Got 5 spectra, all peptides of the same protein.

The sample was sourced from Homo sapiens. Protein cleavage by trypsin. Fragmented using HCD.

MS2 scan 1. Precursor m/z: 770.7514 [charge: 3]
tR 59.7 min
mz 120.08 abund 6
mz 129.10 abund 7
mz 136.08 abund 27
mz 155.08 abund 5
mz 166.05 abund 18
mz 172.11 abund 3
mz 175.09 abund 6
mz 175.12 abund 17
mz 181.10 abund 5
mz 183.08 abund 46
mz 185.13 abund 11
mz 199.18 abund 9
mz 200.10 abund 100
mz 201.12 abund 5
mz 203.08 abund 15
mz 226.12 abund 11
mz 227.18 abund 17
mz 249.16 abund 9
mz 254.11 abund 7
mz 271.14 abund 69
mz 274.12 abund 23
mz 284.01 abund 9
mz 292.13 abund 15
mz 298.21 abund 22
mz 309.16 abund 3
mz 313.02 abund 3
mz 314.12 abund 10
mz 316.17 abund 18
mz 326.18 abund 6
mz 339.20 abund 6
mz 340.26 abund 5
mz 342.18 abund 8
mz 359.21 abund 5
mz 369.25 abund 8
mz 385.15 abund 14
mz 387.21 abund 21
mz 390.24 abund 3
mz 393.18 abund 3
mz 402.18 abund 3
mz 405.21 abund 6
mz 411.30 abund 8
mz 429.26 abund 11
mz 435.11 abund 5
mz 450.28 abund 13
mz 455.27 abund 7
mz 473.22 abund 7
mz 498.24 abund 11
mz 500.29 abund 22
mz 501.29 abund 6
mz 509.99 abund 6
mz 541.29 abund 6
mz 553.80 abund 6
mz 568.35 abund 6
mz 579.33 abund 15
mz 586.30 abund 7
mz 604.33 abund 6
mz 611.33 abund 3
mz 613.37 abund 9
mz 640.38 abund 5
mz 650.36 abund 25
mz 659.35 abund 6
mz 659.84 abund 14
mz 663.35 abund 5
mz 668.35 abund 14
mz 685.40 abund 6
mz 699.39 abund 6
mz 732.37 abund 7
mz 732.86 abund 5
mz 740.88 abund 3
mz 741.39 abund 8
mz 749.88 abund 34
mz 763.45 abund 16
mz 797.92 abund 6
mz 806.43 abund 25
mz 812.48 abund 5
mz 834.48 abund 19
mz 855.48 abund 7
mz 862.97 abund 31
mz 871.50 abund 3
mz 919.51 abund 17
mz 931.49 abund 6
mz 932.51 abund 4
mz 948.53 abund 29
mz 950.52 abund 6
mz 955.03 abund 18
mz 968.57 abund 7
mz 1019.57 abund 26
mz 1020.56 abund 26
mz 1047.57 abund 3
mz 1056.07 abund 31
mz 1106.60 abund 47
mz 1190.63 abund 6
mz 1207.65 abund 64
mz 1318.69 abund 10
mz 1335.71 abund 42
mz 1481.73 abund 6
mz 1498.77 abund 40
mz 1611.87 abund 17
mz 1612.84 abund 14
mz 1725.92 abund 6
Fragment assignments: 120.08 -> F immonium, 136.08 -> Y immonium, 172.11 -> a2, 175.09 -> internal AM-CO, 175.12 -> y1, 183.08 -> b2-NH3, 185.13 -> internal AL, 199.18 -> internal LL-CO, 200.10 -> b2, 203.08 -> internal AM, 227.18 -> internal LL, 254.11 -> b3-NH3, 271.14 -> b3, 274.12 -> internal AMA, 292.13 -> internal YQ, 298.21 -> internal ALL, 316.17 -> internal MAL, 340.26 -> internal LLL, 385.15 -> b4-NH3, 387.21 -> internal AMAL, 390.24 -> internal LLY, 393.18 -> internal YQT, 402.18 -> b4, 405.21 -> internal LYQ, 411.30 -> internal ALLL, 429.26 -> internal MALL, 450.28 -> y3, 473.22 -> b5, 553.80 -> y10^2, 579.33 -> y4, 586.30 -> b6, 604.33 -> y11^2, 650.36 -> y5, 659.35 -> y12-H2O^2, 659.84 -> y12-NH3^2, 668.35 -> y12^2, 699.39 -> b7, 740.88 -> y13-H2O^2, 749.88 -> y13^2, 763.45 -> y6, 797.92 -> y14-NH3^2, 806.43 -> y14^2, 812.48 -> b8, 834.48 -> y7, 862.97 -> y15^2, 919.51 -> y16^2, 948.53 -> y8, 955.03 -> y17^2, 1019.57 -> y9, 1020.56 -> y18^2, 1056.07 -> y19^2, 1106.60 -> y10, 1207.65 -> y11, 1335.71 -> y12, 1481.73 -> y13-NH3, 1498.77 -> y13
Proposed sequence: AQAMALLLYQTSANALAEFKR (0.99)

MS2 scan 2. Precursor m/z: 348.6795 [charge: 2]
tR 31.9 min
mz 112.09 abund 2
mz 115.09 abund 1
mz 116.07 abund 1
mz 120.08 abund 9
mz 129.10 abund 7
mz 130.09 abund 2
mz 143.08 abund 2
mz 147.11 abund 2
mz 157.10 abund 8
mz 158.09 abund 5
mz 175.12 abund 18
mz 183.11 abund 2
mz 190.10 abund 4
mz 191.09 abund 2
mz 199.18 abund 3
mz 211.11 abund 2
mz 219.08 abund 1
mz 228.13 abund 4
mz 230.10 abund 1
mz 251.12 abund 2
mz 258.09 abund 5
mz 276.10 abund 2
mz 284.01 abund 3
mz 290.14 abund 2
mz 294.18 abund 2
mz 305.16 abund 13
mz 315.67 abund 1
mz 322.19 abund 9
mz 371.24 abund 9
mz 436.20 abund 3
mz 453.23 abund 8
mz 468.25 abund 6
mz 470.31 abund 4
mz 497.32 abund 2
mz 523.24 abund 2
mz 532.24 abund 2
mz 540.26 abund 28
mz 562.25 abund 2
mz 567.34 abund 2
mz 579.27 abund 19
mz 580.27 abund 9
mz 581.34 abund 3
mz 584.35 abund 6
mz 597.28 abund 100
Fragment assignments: 112.09 -> R-NH3 immonium, 120.08 -> F immonium, 129.10 -> a2, 157.10 -> b2, 158.09 -> y1-NH3, 175.12 -> y1, 191.09 -> internal SM-CO, 219.08 -> internal SM, 258.09 -> internal GSM-H2O, 276.10 -> internal GSM, 290.14 -> y5-H2O^2, 305.16 -> y2-NH3, 322.19 -> y2, 436.20 -> y3-NH3, 453.23 -> y3, 523.24 -> y4-NH3, 540.26 -> y4, 579.27 -> y5-H2O, 597.28 -> y5
Proposed sequence: VGSMFR (0.99)

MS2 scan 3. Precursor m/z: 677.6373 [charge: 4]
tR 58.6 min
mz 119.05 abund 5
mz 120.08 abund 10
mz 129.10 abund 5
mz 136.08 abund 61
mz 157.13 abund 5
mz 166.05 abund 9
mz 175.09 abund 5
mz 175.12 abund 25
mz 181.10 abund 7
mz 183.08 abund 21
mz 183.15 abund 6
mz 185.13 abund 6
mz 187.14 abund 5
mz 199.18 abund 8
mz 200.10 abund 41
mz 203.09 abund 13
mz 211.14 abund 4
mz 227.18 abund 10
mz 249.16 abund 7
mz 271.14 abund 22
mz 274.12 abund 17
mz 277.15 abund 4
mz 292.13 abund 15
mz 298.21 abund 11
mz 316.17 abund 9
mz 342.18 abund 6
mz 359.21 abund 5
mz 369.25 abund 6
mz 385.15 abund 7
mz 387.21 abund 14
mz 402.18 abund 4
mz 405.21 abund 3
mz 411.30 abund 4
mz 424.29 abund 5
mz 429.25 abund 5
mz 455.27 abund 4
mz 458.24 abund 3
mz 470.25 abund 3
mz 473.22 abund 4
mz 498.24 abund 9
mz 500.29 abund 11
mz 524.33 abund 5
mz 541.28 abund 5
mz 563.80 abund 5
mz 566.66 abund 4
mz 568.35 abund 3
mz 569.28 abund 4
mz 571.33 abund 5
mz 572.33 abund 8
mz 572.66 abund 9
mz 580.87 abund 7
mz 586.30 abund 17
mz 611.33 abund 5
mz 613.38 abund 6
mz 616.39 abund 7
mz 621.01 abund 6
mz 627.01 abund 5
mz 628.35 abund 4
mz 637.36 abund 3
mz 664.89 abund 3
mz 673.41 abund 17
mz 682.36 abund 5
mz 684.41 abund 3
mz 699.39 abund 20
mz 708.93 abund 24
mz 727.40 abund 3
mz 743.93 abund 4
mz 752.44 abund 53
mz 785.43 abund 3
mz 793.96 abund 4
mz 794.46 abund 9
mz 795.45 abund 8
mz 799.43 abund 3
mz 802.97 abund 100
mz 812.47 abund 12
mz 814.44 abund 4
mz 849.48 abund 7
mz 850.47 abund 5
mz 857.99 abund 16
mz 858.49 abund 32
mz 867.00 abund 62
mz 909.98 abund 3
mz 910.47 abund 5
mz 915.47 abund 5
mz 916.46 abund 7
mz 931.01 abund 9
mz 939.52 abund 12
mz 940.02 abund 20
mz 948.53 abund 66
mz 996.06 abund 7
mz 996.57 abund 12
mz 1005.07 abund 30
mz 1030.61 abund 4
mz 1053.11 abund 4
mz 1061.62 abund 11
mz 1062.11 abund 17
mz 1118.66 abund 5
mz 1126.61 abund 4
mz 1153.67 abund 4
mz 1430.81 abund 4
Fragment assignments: 120.08 -> F immonium, 136.08 -> Y immonium, 157.13 -> internal AL-CO, 175.09 -> internal AM-CO, 175.12 -> y1, 183.08 -> b2-NH3, 185.13 -> internal AL, 199.18 -> internal LL-CO, 200.10 -> b2, 203.09 -> internal AM, 227.18 -> internal LL, 249.16 -> internal LY-CO, 271.14 -> b3, 274.12 -> internal AMA, 277.15 -> internal LY, 292.13 -> internal YQ, 298.21 -> internal ALL, 316.17 -> internal MAL, 385.15 -> b4-NH3, 387.21 -> internal AMAL, 402.18 -> b4, 405.21 -> internal LYQ, 411.30 -> internal ALLL, 424.29 -> y6^2, 429.25 -> internal MALL, 473.22 -> b5, 524.33 -> y8^2, 569.28 -> b6-NH3, 580.87 -> y9^2, 586.30 -> b6, 616.39 -> y10^2, 664.89 -> y11-NH3^2, 673.41 -> y11^2, 682.36 -> b7-NH3, 699.39 -> b7, 708.93 -> y12^2, 743.93 -> y13-NH3^2, 752.44 -> y13^2, 793.96 -> y14-H2O^2, 794.46 -> b8-H2O, 795.45 -> b8-NH3, 802.97 -> y14^2, 812.47 -> b8, 857.99 -> y15-H2O^2, 858.49 -> y15-NH3^2, 867.00 -> y15^2, 939.52 -> y16-H2O^2, 940.02 -> y16-NH3^2, 948.53 -> y16^2, 996.06 -> y17-H2O^2, 996.57 -> y17-H2O^2 M+1, 1005.07 -> y17^2, 1061.62 -> y18^2, 1062.11 -> y18^2 M+1, 1153.67 -> y20^2
Proposed sequence: AQAMALLLYQTSANALAEFKRLKR (0.99)

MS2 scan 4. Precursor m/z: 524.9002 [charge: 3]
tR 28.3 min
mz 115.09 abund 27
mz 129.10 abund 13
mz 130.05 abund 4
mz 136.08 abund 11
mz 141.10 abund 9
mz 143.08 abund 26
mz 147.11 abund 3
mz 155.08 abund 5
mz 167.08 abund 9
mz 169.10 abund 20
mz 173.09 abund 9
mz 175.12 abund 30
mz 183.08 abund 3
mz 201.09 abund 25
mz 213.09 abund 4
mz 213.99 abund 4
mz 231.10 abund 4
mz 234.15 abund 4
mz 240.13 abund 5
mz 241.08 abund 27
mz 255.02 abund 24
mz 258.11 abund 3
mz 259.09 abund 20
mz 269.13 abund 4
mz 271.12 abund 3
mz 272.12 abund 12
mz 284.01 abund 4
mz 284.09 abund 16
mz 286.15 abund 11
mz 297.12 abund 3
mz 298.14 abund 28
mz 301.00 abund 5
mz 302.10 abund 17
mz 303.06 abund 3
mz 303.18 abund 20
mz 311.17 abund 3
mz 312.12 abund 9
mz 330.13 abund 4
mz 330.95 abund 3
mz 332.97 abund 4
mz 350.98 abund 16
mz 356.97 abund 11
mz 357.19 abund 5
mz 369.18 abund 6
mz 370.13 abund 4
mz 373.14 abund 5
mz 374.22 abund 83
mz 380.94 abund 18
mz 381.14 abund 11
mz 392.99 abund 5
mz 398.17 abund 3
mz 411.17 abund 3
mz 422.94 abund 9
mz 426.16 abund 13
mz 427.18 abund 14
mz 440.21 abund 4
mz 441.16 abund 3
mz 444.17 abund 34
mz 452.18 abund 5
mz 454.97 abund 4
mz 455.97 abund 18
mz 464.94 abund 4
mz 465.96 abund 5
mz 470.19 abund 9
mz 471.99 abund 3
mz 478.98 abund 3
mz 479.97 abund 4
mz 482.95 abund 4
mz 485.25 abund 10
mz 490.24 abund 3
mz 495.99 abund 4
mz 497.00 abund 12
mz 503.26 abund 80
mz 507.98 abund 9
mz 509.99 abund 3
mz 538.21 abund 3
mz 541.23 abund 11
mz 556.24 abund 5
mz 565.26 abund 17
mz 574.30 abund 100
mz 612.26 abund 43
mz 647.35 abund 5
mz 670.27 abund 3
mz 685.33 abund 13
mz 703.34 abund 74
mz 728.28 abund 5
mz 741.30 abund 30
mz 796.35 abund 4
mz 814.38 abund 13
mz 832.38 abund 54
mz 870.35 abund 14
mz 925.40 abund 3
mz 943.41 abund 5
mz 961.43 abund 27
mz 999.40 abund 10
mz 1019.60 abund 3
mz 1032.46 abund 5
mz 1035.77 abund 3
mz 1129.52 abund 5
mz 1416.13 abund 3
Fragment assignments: 115.09 -> a2, 141.10 -> internal PA-CO, 143.08 -> b2, 169.10 -> internal PA, 173.09 -> internal AE-CO, 175.12 -> y1, 183.08 -> internal AE-H2O, 201.09 -> internal AE, 213.09 -> internal DP, 231.10 -> internal EE-CO, 241.08 -> internal EE-H2O, 258.11 -> internal AEG, 259.09 -> internal EE, 272.12 -> b3, 284.09 -> internal EGD-H2O, 286.15 -> y2-NH3, 298.14 -> internal PAE, 302.10 -> internal EGD, 303.18 -> y2, 312.12 -> internal AEE-H2O, 330.13 -> internal AEE, 357.19 -> y3-NH3, 373.14 -> internal AEGD, 374.22 -> y3, 426.16 -> b5-H2O, 427.18 -> internal PAEE, 444.17 -> b5, 485.25 -> y4-H2O, 503.26 -> y4, 565.26 -> y10^2, 574.30 -> y5, 612.26 -> b7, 685.33 -> y6-H2O, 703.34 -> y6, 741.30 -> b8, 814.38 -> y7-H2O, 832.38 -> y7, 870.35 -> b9, 943.41 -> y8-H2O, 961.43 -> y8, 999.40 -> b10, 1032.46 -> y9, 1129.52 -> y10
Proposed sequence: AAEGDPAEEEAEAQR (0.99)

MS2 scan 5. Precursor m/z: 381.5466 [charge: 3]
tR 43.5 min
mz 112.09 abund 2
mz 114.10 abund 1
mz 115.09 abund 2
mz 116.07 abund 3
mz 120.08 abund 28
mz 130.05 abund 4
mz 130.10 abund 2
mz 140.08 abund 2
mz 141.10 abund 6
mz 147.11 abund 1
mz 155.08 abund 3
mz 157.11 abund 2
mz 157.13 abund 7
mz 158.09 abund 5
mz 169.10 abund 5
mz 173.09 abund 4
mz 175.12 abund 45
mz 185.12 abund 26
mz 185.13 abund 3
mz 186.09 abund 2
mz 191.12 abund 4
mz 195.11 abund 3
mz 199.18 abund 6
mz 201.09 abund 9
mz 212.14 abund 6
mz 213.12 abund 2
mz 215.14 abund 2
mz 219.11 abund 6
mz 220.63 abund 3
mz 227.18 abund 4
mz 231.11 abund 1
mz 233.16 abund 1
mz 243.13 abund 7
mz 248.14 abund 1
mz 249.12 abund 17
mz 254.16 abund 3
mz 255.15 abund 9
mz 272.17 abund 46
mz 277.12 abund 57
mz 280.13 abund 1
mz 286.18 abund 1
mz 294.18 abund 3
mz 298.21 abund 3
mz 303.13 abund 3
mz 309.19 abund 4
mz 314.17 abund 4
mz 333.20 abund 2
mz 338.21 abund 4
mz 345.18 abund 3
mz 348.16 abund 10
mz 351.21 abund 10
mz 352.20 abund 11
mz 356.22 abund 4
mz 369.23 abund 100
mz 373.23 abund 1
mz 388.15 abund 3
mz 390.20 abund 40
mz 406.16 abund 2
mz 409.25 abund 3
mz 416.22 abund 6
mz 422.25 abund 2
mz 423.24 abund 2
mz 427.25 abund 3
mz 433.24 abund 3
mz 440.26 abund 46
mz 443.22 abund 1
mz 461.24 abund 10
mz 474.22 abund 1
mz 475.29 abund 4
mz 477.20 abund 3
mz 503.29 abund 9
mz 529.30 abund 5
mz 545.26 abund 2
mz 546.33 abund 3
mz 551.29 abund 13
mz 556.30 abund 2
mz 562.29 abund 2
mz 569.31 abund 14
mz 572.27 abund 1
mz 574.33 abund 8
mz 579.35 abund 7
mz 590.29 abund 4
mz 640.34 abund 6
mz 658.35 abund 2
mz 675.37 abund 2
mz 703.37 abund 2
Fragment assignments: 112.09 -> R-NH3 immonium, 120.08 -> F immonium, 141.10 -> internal AP-CO, 157.11 -> y1-H2O, 157.13 -> internal LA-CO, 158.09 -> y1-NH3, 169.10 -> internal AP, 173.09 -> internal AE-CO, 175.12 -> y1, 185.12 -> y3^2, 185.13 -> internal LA, 195.11 -> internal PP, 199.18 -> internal LL-CO, 201.09 -> internal AE, 215.14 -> internal EL-CO, 220.63 -> y4^2, 227.18 -> internal LL, 243.13 -> internal EL, 249.12 -> a2, 254.16 -> y2-H2O, 255.15 -> y2-NH3, 272.17 -> y2, 277.12 -> b2, 298.21 -> internal LLA, 314.17 -> internal LAE, 338.21 -> internal ELL-H2O, 351.21 -> y3-H2O, 352.20 -> y3-NH3, 356.22 -> internal ELL, 369.23 -> y3, 390.20 -> b3, 422.25 -> y4-H2O, 423.24 -> y4-NH3, 427.25 -> internal ELLA, 440.26 -> y4, 475.29 -> a4, 503.29 -> b4, 546.33 -> a5, 551.29 -> y5-H2O, 569.31 -> y5, 574.33 -> b5, 640.34 -> y6, 675.37 -> a6, 703.37 -> b6
Proposed sequence: FELLAEAPPR (0.99)

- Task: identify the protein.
  Protein FAM43A (FAM43A, Q8N2R8).

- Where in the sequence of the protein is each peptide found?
  FELLAEAPPR (9-18), VGSMFR (50-55), AQAMALLLYQTSANALAEFKR (181-201), AQAMALLLYQTSANALAEFKRLKR (181-204), AAEGDPAEEEAEAQR (286-300).

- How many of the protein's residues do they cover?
  55 of 423 residues (13%).